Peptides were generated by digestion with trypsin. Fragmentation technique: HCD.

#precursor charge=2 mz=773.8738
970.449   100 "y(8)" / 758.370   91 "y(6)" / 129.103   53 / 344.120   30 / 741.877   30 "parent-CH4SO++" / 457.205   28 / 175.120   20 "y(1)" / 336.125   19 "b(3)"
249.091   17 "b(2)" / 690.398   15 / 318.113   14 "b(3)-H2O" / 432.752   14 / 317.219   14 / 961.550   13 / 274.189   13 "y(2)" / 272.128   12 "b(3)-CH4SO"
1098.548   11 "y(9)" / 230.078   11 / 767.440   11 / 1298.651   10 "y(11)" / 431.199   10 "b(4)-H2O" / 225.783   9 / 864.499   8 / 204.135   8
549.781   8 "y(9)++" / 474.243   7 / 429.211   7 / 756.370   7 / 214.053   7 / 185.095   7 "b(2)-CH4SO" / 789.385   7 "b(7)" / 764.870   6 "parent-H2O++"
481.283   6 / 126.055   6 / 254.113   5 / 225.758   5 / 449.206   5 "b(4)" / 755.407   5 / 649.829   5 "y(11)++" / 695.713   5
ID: TM[+15.9949]SLKPDPEEEVR
How sure: 0.99
Elemental formula: C64H107N17O25S
Backbone bonds with an ion: 7 of 12
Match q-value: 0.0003
Residues whose order the peaks leave open: T1-M2, P6-D7, P8-E11